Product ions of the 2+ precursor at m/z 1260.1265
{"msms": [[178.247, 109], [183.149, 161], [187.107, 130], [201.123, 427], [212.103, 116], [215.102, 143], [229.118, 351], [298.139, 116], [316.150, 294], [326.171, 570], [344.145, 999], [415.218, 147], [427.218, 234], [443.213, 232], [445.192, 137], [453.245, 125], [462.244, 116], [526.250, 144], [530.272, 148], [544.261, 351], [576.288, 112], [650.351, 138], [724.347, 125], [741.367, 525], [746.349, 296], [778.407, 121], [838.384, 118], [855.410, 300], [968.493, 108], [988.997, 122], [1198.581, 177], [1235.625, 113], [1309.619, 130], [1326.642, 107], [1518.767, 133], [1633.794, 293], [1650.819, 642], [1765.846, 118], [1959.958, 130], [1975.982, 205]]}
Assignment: DLDVTPIDPNLQTEINPNHLFN
Conf.: firm, 99%
PTMs: none
Monoisotopic mass: 2518.2340 Da
Share of listed intensity explained: 83%
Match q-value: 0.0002
Termini: one end was not made by the enzyme
Interpreted peaks: y4 (530.272), y6 (741.367), y7 (855.410), y8 (968.493), y10 (1198.581), y11 (1326.642), y14 (1650.819), y15 (1765.846), y17 (1975.982), b2 (229.118), b3 (344.145), b4 (443.213), b5 (544.261), y6-NH3 (724.347), y7-NH3 (838.384), y11-NH3 (1309.619), y14-NH3 (1633.794), b5-H2O (526.250), a2 (201.123), a3 (316.150), a4 (415.218), internal DV-CO (187.107), internal PN (212.103), internal DV (215.102), internal PID (326.171), internal TPID (427.218), internal PNLQ (453.245), internal PNHL (462.244), internal PIDPNL (650.351)

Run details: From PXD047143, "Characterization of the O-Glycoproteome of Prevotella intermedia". The sample derives from Prevotella intermedia ATCC 25611 = DSM 20706. Conditions of this sample: strain: ATCC 25611. Digest: trypsin. MS/MS acquired on Orbitrap Fusion Lumos.